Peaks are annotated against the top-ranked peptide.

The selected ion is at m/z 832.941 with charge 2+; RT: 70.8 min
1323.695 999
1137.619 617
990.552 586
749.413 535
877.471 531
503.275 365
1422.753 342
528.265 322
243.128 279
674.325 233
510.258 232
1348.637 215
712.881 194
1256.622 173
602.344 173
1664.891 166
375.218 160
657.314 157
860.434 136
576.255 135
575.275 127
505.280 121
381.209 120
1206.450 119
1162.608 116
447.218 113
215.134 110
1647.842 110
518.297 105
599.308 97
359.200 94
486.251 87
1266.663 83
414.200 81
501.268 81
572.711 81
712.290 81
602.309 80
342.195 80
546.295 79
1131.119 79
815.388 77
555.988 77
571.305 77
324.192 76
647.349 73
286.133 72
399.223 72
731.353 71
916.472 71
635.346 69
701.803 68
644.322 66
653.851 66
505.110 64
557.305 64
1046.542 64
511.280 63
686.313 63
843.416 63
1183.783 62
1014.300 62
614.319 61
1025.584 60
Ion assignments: 215.134 = a2 | 243.128 = b2 | 324.192 = b3-18 | 342.195 = b3 | 375.218 = y3 | 381.209 = b4-18 | 399.223 = b4 | 447.218 = int. GEFL | 486.251 = y4-17 | 503.275 = y4 | 510.258 = b5-18 | 528.265 = b5 | 602.344 = y5 | 657.314 = b6-18 | 749.413 = y6 | 860.434 = y7-17 | 877.471 = y7 | 916.472 = b8 | 990.552 = y8 | 1137.619 = y9 | 1162.608 = b10 | 1266.663 = y10 | 1323.695 = y11 | 1422.753 = y12
Top candidate: ELVGEFLQFVQLDK, almost certain, 99%
Molecular formula: C78H121N17O23
Matched intensity: 63%
Bonds covered: 10 of 13
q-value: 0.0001

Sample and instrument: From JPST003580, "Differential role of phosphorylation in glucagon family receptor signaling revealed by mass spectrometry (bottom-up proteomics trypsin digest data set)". The specimen is from Homo sapiens. Sample details: strain: FreeStyle 293-F; material: cells; treatment: GIP (1-42); dose: 1 µM; time: 10 min. Cleaved with trypsin.